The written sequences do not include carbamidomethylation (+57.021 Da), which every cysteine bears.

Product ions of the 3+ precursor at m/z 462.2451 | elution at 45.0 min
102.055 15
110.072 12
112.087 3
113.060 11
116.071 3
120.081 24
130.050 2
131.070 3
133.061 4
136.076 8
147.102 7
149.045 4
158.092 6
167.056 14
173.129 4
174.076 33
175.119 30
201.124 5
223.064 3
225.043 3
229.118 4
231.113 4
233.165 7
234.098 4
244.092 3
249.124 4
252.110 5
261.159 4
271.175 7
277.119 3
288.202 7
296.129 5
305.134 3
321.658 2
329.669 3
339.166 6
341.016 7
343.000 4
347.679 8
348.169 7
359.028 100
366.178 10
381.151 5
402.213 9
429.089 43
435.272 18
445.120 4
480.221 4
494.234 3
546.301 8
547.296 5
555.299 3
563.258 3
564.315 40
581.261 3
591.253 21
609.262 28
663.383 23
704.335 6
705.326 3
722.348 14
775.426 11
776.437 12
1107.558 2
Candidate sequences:
1. EVHNELVEFLR (99%)
Modified residues: none | Precursor mass error: -0.9 ppm | Bonds covered: 9 of 10 | Observed mass: 1383.713 Da | Residues the ladder does not order: E1-V2
Identified fragments:
102.055 → a1
110.072 → immonium H
112.087 → immonium R-17
120.081 → immonium F
158.092 → y1-17
175.119 → y1
201.124 → a2
229.118 → b2
233.165 → internal FL-28
244.092 → internal NE
249.124 → internal EF-28
252.110 → internal HN
261.159 → internal FL
271.175 → y2-17
277.119 → internal EF
288.202 → y2
296.129 → b5-18^2+
305.134 → b5^2+
348.169 → b3-18
366.178 → b3
381.151 → internal HNE
435.272 → y3
480.221 → b4
494.234 → internal HNEL
546.301 → y4-18
564.315 → y4
591.253 → b5-18
609.262 → b5
663.383 → y5
704.335 → b6-18
705.326 → b6-17
722.348 → b6

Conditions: Enzymatic digestion was performed using trypsin. MS2 spectra: HCD, acquired on Q Exactive HF.